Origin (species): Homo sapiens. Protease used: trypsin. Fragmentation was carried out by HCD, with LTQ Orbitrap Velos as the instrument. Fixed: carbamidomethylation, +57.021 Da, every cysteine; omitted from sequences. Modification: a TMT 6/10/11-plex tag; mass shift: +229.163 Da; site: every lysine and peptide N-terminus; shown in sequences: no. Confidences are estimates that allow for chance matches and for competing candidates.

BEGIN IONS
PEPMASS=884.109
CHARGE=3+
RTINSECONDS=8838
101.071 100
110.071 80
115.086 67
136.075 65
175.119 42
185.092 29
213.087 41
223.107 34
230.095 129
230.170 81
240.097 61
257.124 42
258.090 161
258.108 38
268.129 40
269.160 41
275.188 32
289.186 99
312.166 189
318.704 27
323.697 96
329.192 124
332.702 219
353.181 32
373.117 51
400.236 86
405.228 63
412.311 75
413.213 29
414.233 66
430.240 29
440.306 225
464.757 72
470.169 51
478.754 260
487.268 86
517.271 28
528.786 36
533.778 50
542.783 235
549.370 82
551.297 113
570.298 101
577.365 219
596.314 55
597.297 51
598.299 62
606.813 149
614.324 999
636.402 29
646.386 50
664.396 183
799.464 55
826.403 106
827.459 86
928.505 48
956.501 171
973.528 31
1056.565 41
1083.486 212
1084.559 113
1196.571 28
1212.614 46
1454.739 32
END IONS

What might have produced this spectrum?
PLHSYEQQLELPCPDPSTPGR - 99%

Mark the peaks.
101.07,immonium Q
110.07,immonium H
136.08,immonium Y
175.12,y1
185.09,int(PS)
213.09,int(PD)
230.10,int(PC-CO)
230.17,cleaved tag
240.10,int(EQ-H2O)
257.12,int(QQ)
258.09,int(PC)
258.11,int(EQ)
289.19,b3++
312.17,y3-NH3
323.70,b4-H2O++
329.19,y3
332.70,b4++
373.12,int(CPD)
405.23,b5-H2O++
412.31,a2
413.21,y4-NH3
414.23,b5++
430.24,y4
440.31,b2
470.17,int(PCPD)
478.75,b6++
517.27,y5
533.78,b7-H2O++
542.78,b7++
549.37,a3
577.37,b3
596.31,y6-H2O
597.30,y6-NH3
598.30,b8-NH3++
606.81,b8++
614.32,y6
636.40,a4
646.39,b4-H2O
664.40,b4
799.46,a5
826.40,y8
827.46,b5
928.51,a6
956.50,b6
1056.57,a7
1083.49,y10
1084.56,b7
1196.57,y11
1212.61,b8
1454.74,b10

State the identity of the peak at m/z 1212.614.
At m/z 1212.614 the ion is b8, which denotes the first 8 residues (PLHSYEQQ), charge 1+.

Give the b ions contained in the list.
b2, b3, b4, b5, b6, b7, b8 and b10.

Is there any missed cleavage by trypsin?
None.